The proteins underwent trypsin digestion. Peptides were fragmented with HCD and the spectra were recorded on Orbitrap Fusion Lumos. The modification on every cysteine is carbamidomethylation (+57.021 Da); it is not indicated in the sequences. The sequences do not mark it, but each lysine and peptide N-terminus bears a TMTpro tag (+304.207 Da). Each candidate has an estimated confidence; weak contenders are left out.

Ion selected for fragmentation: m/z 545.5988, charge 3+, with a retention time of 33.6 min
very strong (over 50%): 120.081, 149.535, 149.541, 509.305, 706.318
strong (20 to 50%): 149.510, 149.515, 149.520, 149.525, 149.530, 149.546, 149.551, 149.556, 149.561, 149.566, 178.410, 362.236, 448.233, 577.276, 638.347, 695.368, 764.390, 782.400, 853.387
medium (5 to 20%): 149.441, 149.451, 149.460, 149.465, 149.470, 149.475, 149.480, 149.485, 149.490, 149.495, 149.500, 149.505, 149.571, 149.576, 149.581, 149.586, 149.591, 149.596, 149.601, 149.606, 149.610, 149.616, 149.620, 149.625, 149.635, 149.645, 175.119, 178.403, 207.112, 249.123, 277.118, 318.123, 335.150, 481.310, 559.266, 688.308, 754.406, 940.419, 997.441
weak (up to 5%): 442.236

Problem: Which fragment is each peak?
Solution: [(120.081, "F immonium"), (175.119, "y1"), (249.123, "int FE-28"), (277.118, "int FE"), (318.123, "y2-17"), (335.150, "y2"), (362.236, "b1"), (448.233, "y3"), (481.310, "a2"), (509.305, "b2"), (559.266, "y4-18"), (577.276, "y4"), (638.347, "b3"), (688.308, "y5-18"), (695.368, "b4"), (706.318, "y5"), (754.406, "a5"), (764.390, "b5-18"), (782.400, "b5"), (853.387, "y6"), (940.419, "y7"), (997.441, "y8")]

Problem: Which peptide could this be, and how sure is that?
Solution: GFEGSFEELCR (very high)

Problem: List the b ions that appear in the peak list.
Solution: b1, b2, b3, b4 and b5.